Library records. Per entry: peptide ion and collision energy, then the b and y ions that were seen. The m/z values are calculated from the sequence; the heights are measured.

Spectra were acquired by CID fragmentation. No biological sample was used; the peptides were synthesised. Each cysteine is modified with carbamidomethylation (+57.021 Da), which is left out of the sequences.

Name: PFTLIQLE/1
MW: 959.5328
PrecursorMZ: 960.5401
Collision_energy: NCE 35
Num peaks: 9
346.176 20 b3
459.260 110 b4
502.287 10 y4
572.344 320 b5
615.371 10 y5
700.403 569 b6
716.419 70 y6
813.487 999 b7
863.487 30 y7

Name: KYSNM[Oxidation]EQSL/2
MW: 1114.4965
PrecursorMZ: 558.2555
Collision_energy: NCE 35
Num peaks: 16
219.134 343 y2
292.166 119 b2
347.193 60 y3
379.198 104 b3
385.163 15 b6++
449.192 164 b7++
476.235 149 y4
493.241 999 b4
623.271 89 y5
640.276 194 b5
737.313 119 y6
769.319 194 b6
824.345 134 y7
897.377 820 b7
984.409 253 b8
987.409 15 y8

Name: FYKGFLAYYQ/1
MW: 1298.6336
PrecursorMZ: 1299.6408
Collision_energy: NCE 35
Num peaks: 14
439.234 30 b3
473.203 30 y3
496.255 50 b4
544.240 10 y4
643.324 90 b5
657.324 30 y5
756.408 250 b6
804.393 20 y6
827.445 390 b7
861.414 40 y7
989.509 180 y8
990.508 999 b8
1152.572 20 y9
1153.572 430 b9

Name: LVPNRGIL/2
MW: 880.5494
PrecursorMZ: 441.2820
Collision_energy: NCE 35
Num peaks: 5
213.160 160 b2
335.206 999 y6++
375.735 60 b7++
669.404 480 y6
750.462 30 b7

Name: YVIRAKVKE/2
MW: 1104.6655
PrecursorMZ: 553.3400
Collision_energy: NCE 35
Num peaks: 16
263.139 20 b2
276.155 50 y2
375.224 30 y3
415.766 30 b7++
422.274 30 y7++
471.808 60 y8++
479.813 999 b8++
503.319 30 y4
532.324 100 b4
574.356 30 y5
603.361 20 b5
730.457 20 y6
731.456 160 b6
830.525 250 b7
843.541 50 y7
958.620 50 b8

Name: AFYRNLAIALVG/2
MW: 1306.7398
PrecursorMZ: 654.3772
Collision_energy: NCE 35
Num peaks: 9
359.229 30 y4
510.785 110 b9++
567.327 579 b10++
616.861 999 b11++
618.859 20 y11++
836.441 10 b7
949.525 90 b8
1020.562 70 b9
1133.647 40 b10

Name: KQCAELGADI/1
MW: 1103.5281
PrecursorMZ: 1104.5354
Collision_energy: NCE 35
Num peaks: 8
488.271 40 y5
617.314 140 y6
730.355 300 b6
787.377 110 b7
848.382 50 y8
858.414 450 b8
973.441 999 b9
976.440 60 y9

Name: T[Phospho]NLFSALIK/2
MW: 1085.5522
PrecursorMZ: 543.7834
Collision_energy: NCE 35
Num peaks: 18
260.197 330 y2
266.179 20 y5++
296.064 110 b2
339.713 20 y6++
373.281 120 y3
396.255 50 y7++
409.148 999 b3
444.318 170 y4
453.276 50 y8++
531.350 480 y5
556.217 70 b4
643.249 80 b5
678.419 949 y6
714.286 30 b6
791.503 190 y7
827.370 170 b7
905.545 20 y8
940.454 210 b8

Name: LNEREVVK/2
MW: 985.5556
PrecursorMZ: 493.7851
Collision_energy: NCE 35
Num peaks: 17
147.113 50 y1
228.134 410 b2
246.181 20 y2
321.664 10 b5++
345.250 10 y3
357.177 120 b3
371.198 250 b6++
380.222 120 y6++
420.732 20 b7++
437.243 669 y7++
474.292 100 y4
513.278 20 b4
630.393 60 y5
741.389 70 b6
759.436 999 y6
840.457 190 b7
873.479 160 y7